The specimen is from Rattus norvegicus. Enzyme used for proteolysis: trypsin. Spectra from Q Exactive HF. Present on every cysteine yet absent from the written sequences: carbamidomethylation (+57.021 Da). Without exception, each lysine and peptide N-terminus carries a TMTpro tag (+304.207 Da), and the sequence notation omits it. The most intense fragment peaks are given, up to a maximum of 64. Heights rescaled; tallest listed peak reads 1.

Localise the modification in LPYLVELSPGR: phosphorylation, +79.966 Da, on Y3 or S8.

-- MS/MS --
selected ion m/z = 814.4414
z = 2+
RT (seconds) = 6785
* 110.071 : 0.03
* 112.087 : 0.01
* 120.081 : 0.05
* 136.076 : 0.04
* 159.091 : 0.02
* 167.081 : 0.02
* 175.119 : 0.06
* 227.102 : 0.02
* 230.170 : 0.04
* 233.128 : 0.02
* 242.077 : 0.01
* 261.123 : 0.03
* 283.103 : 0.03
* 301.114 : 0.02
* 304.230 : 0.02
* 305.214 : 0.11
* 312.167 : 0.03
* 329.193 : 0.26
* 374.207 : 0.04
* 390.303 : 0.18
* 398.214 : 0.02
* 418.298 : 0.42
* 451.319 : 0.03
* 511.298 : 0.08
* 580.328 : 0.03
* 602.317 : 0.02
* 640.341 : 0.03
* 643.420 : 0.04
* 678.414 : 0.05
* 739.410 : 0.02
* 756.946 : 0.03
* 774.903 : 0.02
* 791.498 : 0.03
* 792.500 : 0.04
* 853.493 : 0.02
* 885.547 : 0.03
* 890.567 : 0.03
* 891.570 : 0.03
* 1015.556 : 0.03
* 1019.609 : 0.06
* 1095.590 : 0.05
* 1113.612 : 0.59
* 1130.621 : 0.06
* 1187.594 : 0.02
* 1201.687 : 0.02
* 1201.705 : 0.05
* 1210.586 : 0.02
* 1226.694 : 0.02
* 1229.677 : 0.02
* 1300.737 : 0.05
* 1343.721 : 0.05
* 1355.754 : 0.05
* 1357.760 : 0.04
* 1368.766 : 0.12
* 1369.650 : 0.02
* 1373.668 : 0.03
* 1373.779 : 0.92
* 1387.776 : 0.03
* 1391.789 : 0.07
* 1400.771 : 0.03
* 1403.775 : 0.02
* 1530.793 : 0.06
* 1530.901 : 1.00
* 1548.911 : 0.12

The residue carrying it is S8: LPYLVELS[Phospho]PGR. b3 at 678.414, b4 at 791.498 and b6 at 1019.609 will fit S8 but will not fit Y3.

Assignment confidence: very high, 99%
Peak annotations: R-17 immonium at 112.087; Y immonium at 136.076; y1 at 175.119; cleaved tag at 305.214; y3-17 at 312.167; y3 at 329.193; internal PYL at 374.207; a1 at 390.303; y4-98 at 398.214; b1 at 418.298; y5-98 at 511.298; internal PYLVE at 602.317; y6-98 at 640.341; b3 at 678.414; y7-98 at 739.410; b4 at 791.498; b5 at 890.567; b5 iso1 at 891.570; y9-98 at 1015.556; b6 at 1019.609; b8-98 at 1201.705; y10 at 1210.586